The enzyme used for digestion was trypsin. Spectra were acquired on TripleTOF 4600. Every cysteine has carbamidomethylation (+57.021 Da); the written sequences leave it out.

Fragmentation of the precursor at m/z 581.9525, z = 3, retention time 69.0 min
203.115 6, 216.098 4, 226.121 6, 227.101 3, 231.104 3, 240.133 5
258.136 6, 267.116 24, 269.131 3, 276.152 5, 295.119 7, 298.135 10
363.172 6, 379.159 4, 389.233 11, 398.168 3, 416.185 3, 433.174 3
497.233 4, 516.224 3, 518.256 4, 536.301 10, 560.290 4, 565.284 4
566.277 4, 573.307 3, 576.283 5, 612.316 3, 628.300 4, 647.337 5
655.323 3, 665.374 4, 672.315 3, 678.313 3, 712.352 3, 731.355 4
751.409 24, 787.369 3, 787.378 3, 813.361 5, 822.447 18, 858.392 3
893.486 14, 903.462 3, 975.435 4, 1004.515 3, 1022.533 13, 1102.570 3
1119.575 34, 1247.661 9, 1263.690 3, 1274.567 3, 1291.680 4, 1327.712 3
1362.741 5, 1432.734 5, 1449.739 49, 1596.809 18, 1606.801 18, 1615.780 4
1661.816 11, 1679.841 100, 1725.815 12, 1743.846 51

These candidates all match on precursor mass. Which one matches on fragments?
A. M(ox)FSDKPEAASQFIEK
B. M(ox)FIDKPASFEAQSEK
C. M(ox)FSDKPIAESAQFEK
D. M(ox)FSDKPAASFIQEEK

Answer: A

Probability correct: 99%
Identified fragments: [(1743.846, "precursor"), (1449.739, "y13"), (1119.575, "y10"), (267.116, "a2"), (751.409, "y6"), (1596.809, "y14"), (822.447, "y7"), (893.486, "y8"), (1022.533, "y9"), (389.233, "y3"), (536.301, "y4"), (1247.661, "y11"), (295.119, "b2"), (363.172, "int(SQF)"), (1432.734, "y13-NH3"), (276.152, "y2"), (576.283, "precursor-NH3(3+)"), (647.337, "y5-NH3"), (497.233, "b9(2+)"), (560.290, "y10(2+)"), (975.435, "b9-H2O"), (433.174, "b4-CH4SO"), (787.369, "b7-CH4SO"), (1004.515, "y9-H2O"), (678.313, "b12(2+)"), (1102.570, "y10-NH3")]